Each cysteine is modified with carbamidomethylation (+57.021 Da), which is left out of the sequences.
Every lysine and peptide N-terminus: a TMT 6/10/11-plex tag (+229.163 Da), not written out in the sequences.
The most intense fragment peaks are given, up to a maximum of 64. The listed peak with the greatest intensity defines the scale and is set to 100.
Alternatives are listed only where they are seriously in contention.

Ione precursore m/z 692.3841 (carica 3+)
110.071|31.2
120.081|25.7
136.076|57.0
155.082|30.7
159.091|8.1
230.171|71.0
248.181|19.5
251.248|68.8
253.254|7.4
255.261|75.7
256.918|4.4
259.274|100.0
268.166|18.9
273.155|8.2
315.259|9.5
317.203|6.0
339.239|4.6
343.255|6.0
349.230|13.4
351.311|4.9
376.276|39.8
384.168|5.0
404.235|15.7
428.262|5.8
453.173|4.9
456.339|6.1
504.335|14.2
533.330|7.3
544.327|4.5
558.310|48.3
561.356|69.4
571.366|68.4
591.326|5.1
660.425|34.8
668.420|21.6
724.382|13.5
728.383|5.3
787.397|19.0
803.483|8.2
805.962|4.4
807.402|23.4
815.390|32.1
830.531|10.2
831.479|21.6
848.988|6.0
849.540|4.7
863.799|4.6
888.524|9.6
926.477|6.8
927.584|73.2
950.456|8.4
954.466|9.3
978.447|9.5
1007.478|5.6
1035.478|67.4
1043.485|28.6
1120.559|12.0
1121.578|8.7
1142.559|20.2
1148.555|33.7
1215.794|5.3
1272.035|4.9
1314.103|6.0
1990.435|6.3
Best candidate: SSPGPCYGLPGLVGQK (confidence 0.99)
Mods: only the fixed ones; Molecular formula: C87[13C]8H153N21[15N]2O26S; Precursor mass error: +0.9 ppm; Explained intensity: 46%; Cleavages seen: 12 of 15; Protein match: Outer dense fiber protein 3 (MGAL_10B080979, A0A8B6DGA0); Residues: 17-32; Termini: one end was not made by the enzyme
Assigned peaks:
927.58 → y7
230.17 → cleaved tag
561.36 → y3
1035.48 → b8
136.08 → imm(Y)
558.31 → b4
376.28 → y1
660.43 → y4
1148.56 → b9
815.39 → b6
787.40 → a6
268.17 → internal GLP
404.24 → b2
504.34 → y2
830.53 → y6
978.45 → b7
950.46 → a7
317.20 → b1
1007.48 → a8
544.33 → y3-NH3

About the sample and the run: Organism(s): Mytilus galloprovincialis. Digestion protease: trypsin. Instrument | LTQ Orbitrap Elite.